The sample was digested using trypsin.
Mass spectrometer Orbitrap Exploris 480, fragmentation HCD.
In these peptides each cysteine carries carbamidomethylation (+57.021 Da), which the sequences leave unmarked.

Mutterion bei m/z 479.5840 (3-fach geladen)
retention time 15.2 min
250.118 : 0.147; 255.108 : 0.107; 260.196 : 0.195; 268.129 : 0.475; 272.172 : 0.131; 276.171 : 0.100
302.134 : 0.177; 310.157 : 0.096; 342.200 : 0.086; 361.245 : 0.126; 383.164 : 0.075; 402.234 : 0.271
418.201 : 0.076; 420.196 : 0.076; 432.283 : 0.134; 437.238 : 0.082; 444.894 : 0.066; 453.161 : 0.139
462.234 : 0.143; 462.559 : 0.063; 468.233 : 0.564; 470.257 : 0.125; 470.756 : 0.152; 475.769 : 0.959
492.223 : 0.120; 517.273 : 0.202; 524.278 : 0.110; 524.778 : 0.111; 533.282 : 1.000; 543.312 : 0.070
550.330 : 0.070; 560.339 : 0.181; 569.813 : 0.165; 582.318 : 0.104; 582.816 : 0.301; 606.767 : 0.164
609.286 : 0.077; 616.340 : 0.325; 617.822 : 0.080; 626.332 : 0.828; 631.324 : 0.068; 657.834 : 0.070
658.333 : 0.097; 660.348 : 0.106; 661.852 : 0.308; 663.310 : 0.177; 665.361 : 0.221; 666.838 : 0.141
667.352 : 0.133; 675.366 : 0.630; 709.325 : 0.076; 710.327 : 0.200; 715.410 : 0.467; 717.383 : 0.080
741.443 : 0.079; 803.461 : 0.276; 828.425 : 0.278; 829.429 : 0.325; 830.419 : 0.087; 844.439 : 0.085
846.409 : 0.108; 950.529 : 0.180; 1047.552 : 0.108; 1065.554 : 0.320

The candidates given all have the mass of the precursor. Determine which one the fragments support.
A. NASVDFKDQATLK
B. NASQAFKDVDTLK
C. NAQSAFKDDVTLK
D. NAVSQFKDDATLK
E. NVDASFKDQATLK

Candidate A. Matching b and y ions: 14 for A, 5 for B, 4 for C, 7 for D and 10 for E.

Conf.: very high, 99%
Assignments: 255.108 -> b3-H2O; 260.196 -> y2; 276.171 -> int FK; 302.134 -> int SVD; 361.245 -> y3; 402.234 -> y7^2; 432.283 -> y4; 475.769 -> y8^2; 524.278 -> y9-H2O^2; 524.778 -> y9-H2O^2 isotope; 533.282 -> y9^2; 543.312 -> y5-NH3; 560.339 -> y5; 582.816 -> y10^2; 617.822 -> y11-NH3^2; 626.332 -> y11^2; 661.852 -> y12^2; 675.366 -> y6; 803.461 -> y7; 950.529 -> y8; 1047.552 -> y9-H2O; 1065.554 -> y9